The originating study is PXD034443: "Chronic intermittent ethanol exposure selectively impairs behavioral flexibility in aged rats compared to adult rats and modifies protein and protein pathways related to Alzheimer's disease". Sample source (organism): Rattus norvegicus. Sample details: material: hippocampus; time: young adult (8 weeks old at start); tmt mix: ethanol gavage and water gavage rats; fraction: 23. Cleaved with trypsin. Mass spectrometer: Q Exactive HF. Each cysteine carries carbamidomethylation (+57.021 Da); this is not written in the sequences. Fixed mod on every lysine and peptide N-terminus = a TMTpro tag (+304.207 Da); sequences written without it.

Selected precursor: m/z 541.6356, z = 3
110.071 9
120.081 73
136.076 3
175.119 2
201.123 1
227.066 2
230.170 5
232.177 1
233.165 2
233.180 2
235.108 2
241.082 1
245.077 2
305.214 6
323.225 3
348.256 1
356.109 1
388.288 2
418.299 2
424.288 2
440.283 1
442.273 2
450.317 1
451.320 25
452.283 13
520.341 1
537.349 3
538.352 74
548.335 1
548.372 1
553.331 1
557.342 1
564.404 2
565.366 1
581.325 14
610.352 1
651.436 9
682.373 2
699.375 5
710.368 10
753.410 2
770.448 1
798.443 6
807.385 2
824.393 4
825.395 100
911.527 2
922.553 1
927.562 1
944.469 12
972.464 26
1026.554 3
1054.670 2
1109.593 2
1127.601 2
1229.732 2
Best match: FEEDFISK (99%)
PTMs: only the fixed ones
Molecular formula: C63[13C]14H117N11[15N]4O22
Bond coverage: 7 of 7
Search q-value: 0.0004
Organism: Rattus norvegicus
Precursor neutral mass: 1621.885 Da
Order taken from the database: none
Ion assignments:
110.071 9 ?
120.081 73 imm(F)
136.076 3 ?
175.119 2 ?
201.123 1 int IS
227.066 2 int ED-H2O
230.170 5 ?
232.177 1 ?
233.165 2 ?
233.180 2 ?
235.108 2 ?
241.082 1 ?
245.077 2 int ED
305.214 6 intact tag
323.225 3 ?
348.256 1 ?
356.109 1 ?
388.288 2 ?
418.299 2 ?
424.288 2 a1+
440.283 1 ?
442.273 2 ?
450.317 1 ?
451.320 25 y1+
452.283 13 b1+
520.341 1 y2-H2O+
537.349 3 ?
538.352 74 y2+
548.335 1 ?
548.372 1 ?
553.331 1 a2+
557.342 1 ?
564.404 2 ?
565.366 1 ?
581.325 14 b2+
610.352 1 ?
651.436 9 y3+
682.373 2 a3+
699.375 5 ?
710.368 10 b3+
753.410 2 ?
770.448 1 ?
798.443 6 ?
807.385 2 b4-H2O+
824.393 4 ?
825.395 100 b4+
911.527 2 ?
922.553 1 ?
927.562 1 ?
944.469 12 a5+
972.464 26 b5+
1026.554 3 ?
1054.670 2 ?
1109.593 2 ?
1127.601 2 ?
1229.732 2 ?